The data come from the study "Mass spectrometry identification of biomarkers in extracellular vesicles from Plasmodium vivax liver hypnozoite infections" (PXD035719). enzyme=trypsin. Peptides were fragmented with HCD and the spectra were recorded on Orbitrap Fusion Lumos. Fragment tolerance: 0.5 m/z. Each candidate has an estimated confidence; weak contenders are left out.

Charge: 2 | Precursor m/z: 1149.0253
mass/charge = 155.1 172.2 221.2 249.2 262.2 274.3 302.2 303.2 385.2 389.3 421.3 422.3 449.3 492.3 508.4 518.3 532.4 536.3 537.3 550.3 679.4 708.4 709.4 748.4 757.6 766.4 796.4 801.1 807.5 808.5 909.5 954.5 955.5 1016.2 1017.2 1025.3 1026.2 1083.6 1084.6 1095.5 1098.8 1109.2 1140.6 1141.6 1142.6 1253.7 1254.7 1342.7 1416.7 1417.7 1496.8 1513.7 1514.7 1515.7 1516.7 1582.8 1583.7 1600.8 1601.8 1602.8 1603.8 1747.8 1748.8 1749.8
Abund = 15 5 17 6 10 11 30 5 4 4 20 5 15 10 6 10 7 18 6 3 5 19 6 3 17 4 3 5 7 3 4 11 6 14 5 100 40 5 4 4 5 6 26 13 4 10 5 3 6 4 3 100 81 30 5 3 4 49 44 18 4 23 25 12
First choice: TFPGFFSPM[+31.9898]LGEFVSETESR
How sure: high
Modifications: dioxidation on M9
Elemental formula: C104H149N23O34S
Theoretical neutral mass: 2296.0358 Da
Mass error: +0.1 ppm
Matched intensity: 70%
Cleavages seen: 14 of 19
Labelled peaks: 221.2 = a2, 249.2 = b2, 262.2 = y2, 385.2 = b4-H2O, 492.3 = y4, 532.4 = b5-H2O, 550.3 = b5, 679.4 = b6-H2O, 708.4 = y6, 709.4 = y6 iso1, 748.4 = y13-H2O^2, 757.6 = y13^2, 766.4 = b7-H2O, 801.1 = y14^2, 807.5 = y7, 808.5 = y7 iso1, 954.5 = y8, 955.5 = y8 iso1, 1016.2 = y18-H2O^2, 1025.3 = y18^2, 1083.6 = y9, 1084.6 = y9 iso1, 1098.8 = y19^2, 1140.6 = y10, 1141.6 = y10 iso1, 1253.7 = y11, 1254.7 = y11 iso1, 1416.7 = y12, 1417.7 = y12 iso1, 1496.8 = y13-NH3, 1513.7 = y13, 1514.7 = y13 iso1, 1582.8 = y14-H2O, 1583.7 = y14-NH3, 1600.8 = y14, 1601.8 = y14 iso1, 1747.8 = y15, 1748.8 = y15 iso1